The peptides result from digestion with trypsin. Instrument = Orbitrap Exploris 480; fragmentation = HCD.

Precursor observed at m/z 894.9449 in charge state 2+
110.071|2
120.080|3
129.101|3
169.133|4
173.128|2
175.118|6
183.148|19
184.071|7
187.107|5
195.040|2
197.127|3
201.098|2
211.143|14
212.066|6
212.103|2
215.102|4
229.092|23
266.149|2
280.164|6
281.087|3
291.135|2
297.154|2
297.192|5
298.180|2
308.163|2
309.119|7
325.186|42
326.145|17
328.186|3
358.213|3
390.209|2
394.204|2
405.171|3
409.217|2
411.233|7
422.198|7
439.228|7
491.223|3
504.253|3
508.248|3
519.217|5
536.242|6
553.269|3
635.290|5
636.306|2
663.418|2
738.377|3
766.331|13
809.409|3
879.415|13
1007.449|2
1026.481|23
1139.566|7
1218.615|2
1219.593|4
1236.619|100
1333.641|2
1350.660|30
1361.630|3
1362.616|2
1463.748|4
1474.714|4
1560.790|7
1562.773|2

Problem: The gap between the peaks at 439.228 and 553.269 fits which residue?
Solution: Between the peaks lies a gap of 114.041, matching asparagine (N), for which the residue mass is 114.043.

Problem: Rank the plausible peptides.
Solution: NNPLNPIFIMMNSGAR
Probability correct: 99%

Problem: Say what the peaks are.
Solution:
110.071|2 [?]
120.080|3 [F immonium]
129.101|3 [?]
169.133|4 [?]
173.128|2 [?]
175.118|6 [y1]
183.148|19 [internal PL-28]
184.071|7 [?]
187.107|5 [?]
195.040|2 [?]
197.127|3 [?]
201.098|2 [a2]
211.143|14 [internal PL]
212.066|6 [b2-17]
212.103|2 [internal NP]
215.102|4 [?]
229.092|23 [b2]
266.149|2 [?]
280.164|6 [?]
281.087|3 [?]
291.135|2 [?]
297.154|2 [?]
297.192|5 [?]
298.180|2 [?]
308.163|2 [?]
309.119|7 [b3-17]
325.186|42 [internal NPL]
326.145|17 [b3]
328.186|3 [?]
358.213|3 [internal PIF]
390.209|2 [y4]
394.204|2 [?]
405.171|3 [?]
409.217|2 [?]
411.233|7 [a4]
422.198|7 [b4-17]
439.228|7 [b4]
491.223|3 [?]
504.253|3 [y5]
508.248|3 [?]
519.217|5 [?]
536.242|6 [b5-17]
553.269|3 [b5]
635.290|5 [y6]
636.306|2 [?]
663.418|2 [?]
738.377|3 [?]
766.331|13 [y7]
809.409|3 [?]
879.415|13 [y8]
1007.449|2 [?]
1026.481|23 [y9]
1139.566|7 [y10]
1218.615|2 [y11-18]
1219.593|4 [y11-17]
1236.619|100 [y11]
1333.641|2 [y12-17]
1350.660|30 [y12]
1361.630|3 [?]
1362.616|2 [?]
1463.748|4 [y13]
1474.714|4 [?]
1560.790|7 [y14]
1562.773|2 [?]